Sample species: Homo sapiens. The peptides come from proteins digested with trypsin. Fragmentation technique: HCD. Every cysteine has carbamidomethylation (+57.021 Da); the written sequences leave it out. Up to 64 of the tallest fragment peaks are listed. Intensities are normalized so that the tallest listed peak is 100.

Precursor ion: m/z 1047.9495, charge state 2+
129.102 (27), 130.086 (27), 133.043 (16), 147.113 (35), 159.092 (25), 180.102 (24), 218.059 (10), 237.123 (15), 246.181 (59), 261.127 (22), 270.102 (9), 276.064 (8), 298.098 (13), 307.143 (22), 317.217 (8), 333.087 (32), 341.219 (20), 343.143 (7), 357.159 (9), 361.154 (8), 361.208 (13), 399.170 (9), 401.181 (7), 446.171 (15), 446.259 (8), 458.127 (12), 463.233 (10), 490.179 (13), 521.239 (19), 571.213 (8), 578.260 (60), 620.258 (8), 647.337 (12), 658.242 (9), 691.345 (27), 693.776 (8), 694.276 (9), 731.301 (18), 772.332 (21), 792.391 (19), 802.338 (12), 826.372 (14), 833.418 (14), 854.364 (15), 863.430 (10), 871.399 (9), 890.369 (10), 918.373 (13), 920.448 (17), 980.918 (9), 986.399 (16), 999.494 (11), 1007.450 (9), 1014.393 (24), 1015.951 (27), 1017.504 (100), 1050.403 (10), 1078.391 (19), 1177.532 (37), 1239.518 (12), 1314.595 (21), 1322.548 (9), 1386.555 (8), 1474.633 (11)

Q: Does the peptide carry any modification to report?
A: Yes. To be listed: oxidation on M2.

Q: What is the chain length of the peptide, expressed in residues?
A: 18 residues long.

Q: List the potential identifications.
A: {"LM[Oxidation]CSLCHCPGATIGCDVK": "99%"}

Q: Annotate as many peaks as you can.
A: y1-H2O = 129.10; y1-NH3 = 130.09; immonium C(cam) = 133.04; y1 = 147.11; int GC = 218.06; y2 = 246.18; b2 = 261.13; int CH-CO = 270.10; int CD = 276.06; int CH = 298.10; int GCD = 333.09; int CSL-H2O = 343.14; b3-CH4SO = 357.16; int CSL = 361.15; y3 = 361.21; int IGCD = 446.17; int CHC = 458.13; b4-H2O = 490.18; y4 = 521.24; int LCHC = 571.21; y5 = 578.26; y6 = 691.35; b12-H2O++ = 693.78; b12-H2O++ M+1 = 694.28; y7 = 792.39; b7-CH4SO = 854.36; y8 = 863.43; a7 = 890.37; b7 = 918.37; y9 = 920.45; y10-H2O = 999.49; b8-CH4SO = 1014.39; precursor-CH4SO++ = 1015.95; y10 = 1017.50; a8 = 1050.40; b8 = 1078.39; y11 = 1177.53; y12 = 1314.60; b12-H2O = 1386.56; y13 = 1474.63

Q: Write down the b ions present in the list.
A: b2, b7 and b8.

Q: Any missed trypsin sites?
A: No missed cleavages.